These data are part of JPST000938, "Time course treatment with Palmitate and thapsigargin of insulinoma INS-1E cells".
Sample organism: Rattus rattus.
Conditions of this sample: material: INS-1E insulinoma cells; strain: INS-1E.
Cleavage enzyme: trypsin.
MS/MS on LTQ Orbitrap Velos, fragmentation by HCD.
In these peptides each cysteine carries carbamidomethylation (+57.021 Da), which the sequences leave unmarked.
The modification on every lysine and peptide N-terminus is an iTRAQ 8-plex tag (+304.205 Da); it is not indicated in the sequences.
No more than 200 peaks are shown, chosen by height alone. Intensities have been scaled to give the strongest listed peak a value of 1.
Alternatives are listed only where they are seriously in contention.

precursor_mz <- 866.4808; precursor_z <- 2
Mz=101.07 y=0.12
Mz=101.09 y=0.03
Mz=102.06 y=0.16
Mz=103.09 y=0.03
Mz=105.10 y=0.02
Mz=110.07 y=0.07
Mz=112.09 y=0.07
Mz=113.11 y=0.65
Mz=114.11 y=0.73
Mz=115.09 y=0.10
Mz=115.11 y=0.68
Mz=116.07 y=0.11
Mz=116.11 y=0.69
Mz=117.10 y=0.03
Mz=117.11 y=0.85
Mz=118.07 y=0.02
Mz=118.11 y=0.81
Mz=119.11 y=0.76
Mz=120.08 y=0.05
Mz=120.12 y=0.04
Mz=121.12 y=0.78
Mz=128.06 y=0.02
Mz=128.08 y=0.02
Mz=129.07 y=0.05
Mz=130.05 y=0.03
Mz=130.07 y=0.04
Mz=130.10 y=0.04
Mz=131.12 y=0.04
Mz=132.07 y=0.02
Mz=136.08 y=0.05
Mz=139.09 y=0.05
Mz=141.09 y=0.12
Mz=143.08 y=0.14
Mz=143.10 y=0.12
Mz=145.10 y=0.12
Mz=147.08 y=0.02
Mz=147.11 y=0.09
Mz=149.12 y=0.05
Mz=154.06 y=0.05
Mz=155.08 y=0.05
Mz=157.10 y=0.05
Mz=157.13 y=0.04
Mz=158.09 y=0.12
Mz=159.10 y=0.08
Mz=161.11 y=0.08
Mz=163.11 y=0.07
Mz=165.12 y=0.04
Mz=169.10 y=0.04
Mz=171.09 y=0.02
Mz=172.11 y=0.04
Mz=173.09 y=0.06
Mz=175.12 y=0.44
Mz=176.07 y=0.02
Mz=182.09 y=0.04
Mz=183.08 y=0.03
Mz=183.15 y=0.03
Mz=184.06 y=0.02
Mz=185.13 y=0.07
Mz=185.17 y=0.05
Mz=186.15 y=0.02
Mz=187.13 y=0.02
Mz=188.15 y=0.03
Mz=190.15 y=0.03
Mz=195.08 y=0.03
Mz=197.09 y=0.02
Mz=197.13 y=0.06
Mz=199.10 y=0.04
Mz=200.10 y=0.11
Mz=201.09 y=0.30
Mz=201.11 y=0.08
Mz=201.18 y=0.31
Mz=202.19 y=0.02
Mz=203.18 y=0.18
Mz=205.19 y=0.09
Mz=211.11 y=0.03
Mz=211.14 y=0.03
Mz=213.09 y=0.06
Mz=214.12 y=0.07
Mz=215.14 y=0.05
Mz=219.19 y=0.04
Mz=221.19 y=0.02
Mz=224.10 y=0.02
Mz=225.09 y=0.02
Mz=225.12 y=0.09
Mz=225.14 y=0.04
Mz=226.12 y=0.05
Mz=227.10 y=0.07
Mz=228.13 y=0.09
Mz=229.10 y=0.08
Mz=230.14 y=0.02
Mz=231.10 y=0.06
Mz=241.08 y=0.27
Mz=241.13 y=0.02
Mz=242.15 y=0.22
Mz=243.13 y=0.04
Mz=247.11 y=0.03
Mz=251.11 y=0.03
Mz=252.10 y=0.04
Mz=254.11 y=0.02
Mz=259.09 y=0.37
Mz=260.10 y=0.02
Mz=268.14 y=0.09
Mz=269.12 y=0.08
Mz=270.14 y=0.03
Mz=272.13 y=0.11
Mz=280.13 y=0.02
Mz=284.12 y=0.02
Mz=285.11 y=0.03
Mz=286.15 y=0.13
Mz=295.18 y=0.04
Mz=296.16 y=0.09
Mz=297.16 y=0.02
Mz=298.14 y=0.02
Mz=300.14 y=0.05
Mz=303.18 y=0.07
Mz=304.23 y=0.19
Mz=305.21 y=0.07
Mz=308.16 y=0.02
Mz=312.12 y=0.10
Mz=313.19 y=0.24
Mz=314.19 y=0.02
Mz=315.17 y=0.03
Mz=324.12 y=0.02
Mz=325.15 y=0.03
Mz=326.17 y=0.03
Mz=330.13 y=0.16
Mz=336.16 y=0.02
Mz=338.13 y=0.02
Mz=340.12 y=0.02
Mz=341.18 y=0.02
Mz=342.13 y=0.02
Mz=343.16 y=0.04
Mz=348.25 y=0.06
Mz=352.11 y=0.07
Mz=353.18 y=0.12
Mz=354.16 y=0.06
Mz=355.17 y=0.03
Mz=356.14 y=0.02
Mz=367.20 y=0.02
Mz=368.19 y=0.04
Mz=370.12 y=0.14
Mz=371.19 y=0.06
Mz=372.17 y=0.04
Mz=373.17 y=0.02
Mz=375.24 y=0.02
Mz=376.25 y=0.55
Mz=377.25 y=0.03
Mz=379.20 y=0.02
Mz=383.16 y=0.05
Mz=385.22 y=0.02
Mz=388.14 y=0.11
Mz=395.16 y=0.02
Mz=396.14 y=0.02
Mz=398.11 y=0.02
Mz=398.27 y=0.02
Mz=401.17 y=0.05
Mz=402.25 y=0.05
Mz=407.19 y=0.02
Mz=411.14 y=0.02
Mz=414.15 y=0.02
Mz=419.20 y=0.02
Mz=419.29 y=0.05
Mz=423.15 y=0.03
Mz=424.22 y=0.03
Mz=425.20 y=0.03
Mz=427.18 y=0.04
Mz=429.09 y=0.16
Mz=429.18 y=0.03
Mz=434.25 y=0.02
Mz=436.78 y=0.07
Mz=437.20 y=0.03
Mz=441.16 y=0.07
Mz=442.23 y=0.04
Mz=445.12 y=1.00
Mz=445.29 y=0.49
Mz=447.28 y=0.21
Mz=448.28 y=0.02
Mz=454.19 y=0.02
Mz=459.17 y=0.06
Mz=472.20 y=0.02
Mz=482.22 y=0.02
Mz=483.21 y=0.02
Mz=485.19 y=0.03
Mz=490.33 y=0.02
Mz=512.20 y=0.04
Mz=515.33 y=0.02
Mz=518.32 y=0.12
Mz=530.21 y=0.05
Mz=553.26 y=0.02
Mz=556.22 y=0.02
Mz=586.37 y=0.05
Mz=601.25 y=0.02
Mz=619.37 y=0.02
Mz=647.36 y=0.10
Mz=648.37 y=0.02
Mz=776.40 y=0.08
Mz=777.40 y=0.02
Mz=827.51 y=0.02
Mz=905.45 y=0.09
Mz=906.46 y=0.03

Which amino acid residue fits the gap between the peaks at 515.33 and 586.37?
The spacing comes out at 71.04. That corresponds to alanine (A), residue mass 71.04.

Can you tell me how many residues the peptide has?
Peptide length = 13 residues.

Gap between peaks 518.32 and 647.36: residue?
Measured gap 129.04 versus residue mass 129.04: a match to glutamate (E).

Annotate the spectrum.
175.12 -> y1 +R; 303.18 -> y2 +Q; 402.25 -> y3 +V; 515.33 -> y4 +L; 586.37 -> y5 +A; 827.51 -> y7 +LQ; 376.25 -> b1 +A; 447.28 -> b2 +A; 518.32 -> b3 +A; 647.36 -> b4 +E; 776.40 -> b5 +E; 905.45 -> b6 +E; 158.09 -> y1-17; 286.15 -> y2-17; 385.22 -> y3-17; 348.25 -> a1; 419.29 -> a2; 490.33 -> a3; 619.37 -> a4; 101.07 -> Q immonium; 102.06 -> E immonium; 112.09 -> R-17 immonium; 305.21 -> tag ion; 113.11 -> reporter; 114.11 -> reporter; 115.11 -> reporter; 116.11 -> reporter; 117.10 -> reporter; 117.11 -> reporter; 118.11 -> reporter; 119.11 -> reporter; 120.12 -> reporter; 121.12 -> reporter; 377.25 -> b1 M+1; 448.28 -> b2 M+1; 648.37 -> b4 M+1; 777.40 -> b5 M+1; 906.46 -> b6 M+1

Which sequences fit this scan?
AAAEEELQALVQR
Reliability: 0.99
Also possible: -

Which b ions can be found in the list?
b1, b2, b3, b4, b5 and b6.

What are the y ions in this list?
y1, y2, y3, y4, y5 and y7.

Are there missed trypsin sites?
No missed sites.